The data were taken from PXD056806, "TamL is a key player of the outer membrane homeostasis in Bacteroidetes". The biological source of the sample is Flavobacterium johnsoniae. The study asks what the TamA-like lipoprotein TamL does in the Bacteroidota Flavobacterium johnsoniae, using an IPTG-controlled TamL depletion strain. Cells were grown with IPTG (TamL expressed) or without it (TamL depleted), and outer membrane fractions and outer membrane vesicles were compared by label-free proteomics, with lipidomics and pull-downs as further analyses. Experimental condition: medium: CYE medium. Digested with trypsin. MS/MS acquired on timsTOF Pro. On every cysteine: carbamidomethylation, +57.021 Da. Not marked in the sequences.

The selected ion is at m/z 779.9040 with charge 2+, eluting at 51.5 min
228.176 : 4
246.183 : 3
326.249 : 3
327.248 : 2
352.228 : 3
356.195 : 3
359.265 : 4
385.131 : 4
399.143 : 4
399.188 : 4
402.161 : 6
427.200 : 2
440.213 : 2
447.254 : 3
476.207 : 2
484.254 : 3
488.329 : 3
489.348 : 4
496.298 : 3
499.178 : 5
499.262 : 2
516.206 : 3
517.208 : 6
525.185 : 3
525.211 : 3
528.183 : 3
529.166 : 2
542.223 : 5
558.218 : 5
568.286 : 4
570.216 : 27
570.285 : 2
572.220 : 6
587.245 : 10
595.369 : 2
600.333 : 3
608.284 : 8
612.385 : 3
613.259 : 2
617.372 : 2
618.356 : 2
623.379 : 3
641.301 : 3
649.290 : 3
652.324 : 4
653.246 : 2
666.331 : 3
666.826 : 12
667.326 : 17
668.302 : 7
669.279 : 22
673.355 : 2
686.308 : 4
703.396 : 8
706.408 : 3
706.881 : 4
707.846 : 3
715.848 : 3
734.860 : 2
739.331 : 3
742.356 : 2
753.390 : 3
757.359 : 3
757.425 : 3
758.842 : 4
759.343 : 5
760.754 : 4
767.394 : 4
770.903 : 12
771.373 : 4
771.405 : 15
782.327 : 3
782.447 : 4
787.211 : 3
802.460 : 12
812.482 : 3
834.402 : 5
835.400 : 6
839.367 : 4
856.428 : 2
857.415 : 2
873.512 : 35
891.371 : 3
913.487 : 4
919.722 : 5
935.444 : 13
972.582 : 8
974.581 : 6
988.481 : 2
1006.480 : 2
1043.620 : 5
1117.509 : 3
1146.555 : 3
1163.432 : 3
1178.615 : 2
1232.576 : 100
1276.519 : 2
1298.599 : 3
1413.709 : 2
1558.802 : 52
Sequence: QSDANAVAVSEQLVK, probability 0.99
PTMs: none; Explained intensity: 33%; Protein's organism: Flavobacterium johnsoniae; Precursor neutral mass: 1557.793 Da
Fragment matches: 246.183 [y2]; 356.195 [int(ANAV)]; 359.265 [y3]; 385.131 [b4-NH3]; 402.161 [b4]; 499.178 [b5-NH3]; 516.206 [b5]; 570.216 [b6-NH3]; 587.245 [b6]; 668.302 [b7-H2O]; 669.279 [b7-NH3]; 686.308 [b7]; 703.396 [y6]; 706.881 [y14-H2O++]; 739.331 [b8-H2O]; 757.359 [b8]; 770.903 [p-H2O++]; 771.405 [p-NH3++]; 802.460 [y7]; 856.428 [b9]; 873.512 [y8]; 972.582 [y9]; 1043.620 [y10]; 1413.709 [y14-NH3]